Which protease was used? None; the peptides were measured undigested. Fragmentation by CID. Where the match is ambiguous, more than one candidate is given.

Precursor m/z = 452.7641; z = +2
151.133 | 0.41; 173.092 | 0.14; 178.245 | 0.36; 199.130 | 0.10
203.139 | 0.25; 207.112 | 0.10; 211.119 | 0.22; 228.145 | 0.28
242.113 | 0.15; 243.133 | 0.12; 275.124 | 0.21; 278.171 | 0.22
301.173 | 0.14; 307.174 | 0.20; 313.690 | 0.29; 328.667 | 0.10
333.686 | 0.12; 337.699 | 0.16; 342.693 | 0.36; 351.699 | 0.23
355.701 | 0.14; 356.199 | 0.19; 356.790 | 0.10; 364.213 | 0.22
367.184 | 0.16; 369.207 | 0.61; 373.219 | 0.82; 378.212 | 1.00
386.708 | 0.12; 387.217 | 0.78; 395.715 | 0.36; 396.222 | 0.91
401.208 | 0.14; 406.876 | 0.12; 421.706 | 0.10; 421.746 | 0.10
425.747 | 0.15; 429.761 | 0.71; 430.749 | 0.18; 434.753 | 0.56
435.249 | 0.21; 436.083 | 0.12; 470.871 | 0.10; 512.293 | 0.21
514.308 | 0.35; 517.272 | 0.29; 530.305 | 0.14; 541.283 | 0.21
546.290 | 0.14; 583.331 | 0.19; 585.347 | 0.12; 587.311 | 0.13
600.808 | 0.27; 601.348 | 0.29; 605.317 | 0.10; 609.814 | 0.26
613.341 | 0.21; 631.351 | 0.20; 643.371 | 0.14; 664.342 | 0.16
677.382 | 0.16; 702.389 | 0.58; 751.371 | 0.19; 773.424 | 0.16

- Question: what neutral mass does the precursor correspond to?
  903.514 Da, which is the difference m/z − 1.00728 multiplied by 2.

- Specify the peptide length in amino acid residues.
  It has 9 residues.

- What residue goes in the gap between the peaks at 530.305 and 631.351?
  Difference 101.046, in line with threonine (T) (residue mass 101.048).

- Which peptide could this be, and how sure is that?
  * ARSKSTAAL - probable, 95%

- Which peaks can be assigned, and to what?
  y2 203.139, b2-NH3 211.119, b2 228.145, b6-H2O++ 307.174, b7-H2O++ 342.693, b7++ 351.699, b8-H2O++ 378.212, b8++ 387.217, b5-H2O 512.293, b5 530.305, b6-H2O 613.341, b6 631.351, y7 677.382, b7 702.389, b8 773.424

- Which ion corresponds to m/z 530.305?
  The peak at m/z 530.305 is b5: the first 5 residues (ARSKS), charge 1+.

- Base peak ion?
  m/z: 378.212 | Ion: b8-H2O++ | Description: the first 8 residues (ARSKSTAA), charge 2+ after loss of water

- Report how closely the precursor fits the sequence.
  By calculation the m/z is 452.7642, which means an error of -0.1 ppm.